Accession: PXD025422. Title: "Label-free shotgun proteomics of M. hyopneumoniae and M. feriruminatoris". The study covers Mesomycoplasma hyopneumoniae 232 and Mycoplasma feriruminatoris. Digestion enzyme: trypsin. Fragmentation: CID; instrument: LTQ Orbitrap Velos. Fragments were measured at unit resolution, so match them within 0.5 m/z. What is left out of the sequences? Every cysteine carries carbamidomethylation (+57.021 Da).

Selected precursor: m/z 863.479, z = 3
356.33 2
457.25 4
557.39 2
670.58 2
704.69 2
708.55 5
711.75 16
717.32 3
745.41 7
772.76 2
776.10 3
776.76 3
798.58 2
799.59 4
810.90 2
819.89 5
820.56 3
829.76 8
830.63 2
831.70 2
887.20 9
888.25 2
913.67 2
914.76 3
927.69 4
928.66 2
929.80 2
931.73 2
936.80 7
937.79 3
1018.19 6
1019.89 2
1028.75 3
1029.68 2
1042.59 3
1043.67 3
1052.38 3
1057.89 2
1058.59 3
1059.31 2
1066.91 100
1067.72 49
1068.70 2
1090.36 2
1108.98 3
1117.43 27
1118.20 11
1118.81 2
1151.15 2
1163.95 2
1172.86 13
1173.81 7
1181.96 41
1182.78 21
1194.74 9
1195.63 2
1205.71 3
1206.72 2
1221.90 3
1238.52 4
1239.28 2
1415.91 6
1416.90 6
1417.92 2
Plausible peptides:
* ILETPYVDNKPIYDQEIALLLK (confidence 99%)
Neutral mass: 2587.415 Da; Residues whose order the peaks leave open: P11-I12, A18-L21
Interpreted peaks: y18++ (1066.91); y20++ (1181.96); y19++ (1117.43); y18+++ (711.75); y20-H2O++ (1172.86); y15++ (887.20); y14++ (829.76); y16++ (936.80); y12 M+1 (1416.90); y12 (1415.91); y17++ (1018.19); y12++ (708.55); y8 (927.69); y7 (799.59); b4 (457.25); y10 (1205.71); y9 (1042.59); b21++ (1221.90); b6 (717.32); y10 M+1 (1206.72); y13++ (772.76); y5 (557.39); y8 M+1 (928.66); y6 (670.58); b3 (356.33)